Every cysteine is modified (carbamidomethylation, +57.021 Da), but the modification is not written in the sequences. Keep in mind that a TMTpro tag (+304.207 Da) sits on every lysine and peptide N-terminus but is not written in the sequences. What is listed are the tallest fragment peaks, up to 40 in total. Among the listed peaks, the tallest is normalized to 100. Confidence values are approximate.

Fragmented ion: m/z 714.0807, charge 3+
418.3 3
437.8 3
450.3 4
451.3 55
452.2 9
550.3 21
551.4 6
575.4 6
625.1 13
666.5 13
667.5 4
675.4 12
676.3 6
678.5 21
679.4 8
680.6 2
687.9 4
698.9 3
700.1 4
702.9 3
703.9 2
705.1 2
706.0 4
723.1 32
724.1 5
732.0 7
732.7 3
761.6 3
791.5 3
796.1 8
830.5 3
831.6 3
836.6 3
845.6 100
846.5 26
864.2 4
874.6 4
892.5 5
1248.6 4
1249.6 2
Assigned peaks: [(451.3, "y1 +K"), (550.3, "y2 +V"), (678.5, "y3 +Q"), (791.5, "y4 +L"), (892.5, "y5 +T"), (418.3, "b1 +L"), (761.6, "b4 +SQQ"), (575.4, "b7 2+ +LCD"), (1248.6, "b8 +V"), (675.4, "b9 2+ +T"), (732.0, "b10 2+ +L"), (796.1, "b11 2+ +Q"), (845.6, "b12 2+ +V"), (666.5, "b9-H2O 2+"), (723.1, "b10-H2O 2+"), (836.6, "b12-H2O 2+"), (625.1, "b8 2+ or y8-H2O 2+"), (452.2, "y1 iso1"), (551.4, "y2 iso1"), (679.4, "y3 iso1"), (1249.6, "b8 iso1")]
ID: LSQQLCDVTLQVK
Match probability: 99%
PTMs: only the fixed ones
Elemental formula: C81[13C]14H164N20[15N]4O28S
Monoisotopic mass: 2139.2219 Da
Matched intensity: 79%
Bonds covered: 8 of 12
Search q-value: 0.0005
Taxon: Homo sapiens
Precursor neutral mass: 2139.220 Da
Order not shown by the fragments: S2-Q4, L5-D7

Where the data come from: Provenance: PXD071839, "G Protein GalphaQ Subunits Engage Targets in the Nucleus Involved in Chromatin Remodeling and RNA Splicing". Source species: Homo sapiens. Recorded for this sample: strain: HEK293A; material: cells; extract: streptavidin pulldown of biotinylated proteins; multiplexed conditions: Galphaq(Q209L)-TurboID, Galphaq(wild type)-TurboID, TurboID-CaaX control. The digesting enzyme was trypsin. The measurements used Orbitrap Fusion as the mass spectrometer and CID for fragmentation. Fragment tolerance: 0.5 m/z.